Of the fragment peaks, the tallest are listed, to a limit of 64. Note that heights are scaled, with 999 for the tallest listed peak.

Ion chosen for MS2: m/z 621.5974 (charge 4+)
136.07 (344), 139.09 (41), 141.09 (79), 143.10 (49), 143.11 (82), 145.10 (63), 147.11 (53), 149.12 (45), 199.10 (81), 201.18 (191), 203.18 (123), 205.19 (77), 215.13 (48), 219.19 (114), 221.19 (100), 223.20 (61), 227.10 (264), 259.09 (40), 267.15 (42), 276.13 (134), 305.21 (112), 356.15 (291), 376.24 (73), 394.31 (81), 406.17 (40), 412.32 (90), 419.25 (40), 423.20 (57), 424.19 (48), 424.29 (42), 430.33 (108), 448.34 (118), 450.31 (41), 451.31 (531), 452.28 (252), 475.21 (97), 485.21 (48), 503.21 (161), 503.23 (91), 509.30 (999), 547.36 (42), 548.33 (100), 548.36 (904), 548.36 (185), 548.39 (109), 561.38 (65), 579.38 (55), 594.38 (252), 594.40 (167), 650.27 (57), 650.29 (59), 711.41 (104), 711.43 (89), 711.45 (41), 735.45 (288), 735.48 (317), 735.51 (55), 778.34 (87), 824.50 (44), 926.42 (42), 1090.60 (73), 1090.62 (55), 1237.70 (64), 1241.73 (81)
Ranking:
  [iTRAQ8plex]-FGLIPEEFFQFLYPK[iTRAQ8plex] 99%
PTMs: an iTRAQ 8-plex tag on the N-terminus and an iTRAQ 8-plex tag on K15
Elemental formula: C110[13C]14H179N23[15N]2O28
Monoisotopic mass: 2482.3762 Da
Error: -6.3 ppm
Intensity explained: 40%
Bonds covered: 9 of 14
Protein match: ATP synthase subunit b (ATP5PB, A0ABI7Z181)
Residues: 86-100
Stretches of unproven order: P5-E7, F9-F11
Matched peaks:
y1	451.31
y2	548.36
y3	711.43
y4	824.50
b1	452.28
b2	509.30
b4	735.48
b7	1090.60
b8	1237.70
a1	424.29
a3	594.40
int. FFQ	423.20
int. PEEF	503.21
int. PEEFF	650.27
immonium Y	136.07
intact tag	305.21

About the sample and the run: This one is from Felis catus. Sample conditions: time: 7 days post-infection. The protease here was trypsin. The mass spectrometer was TripleTOF 5600.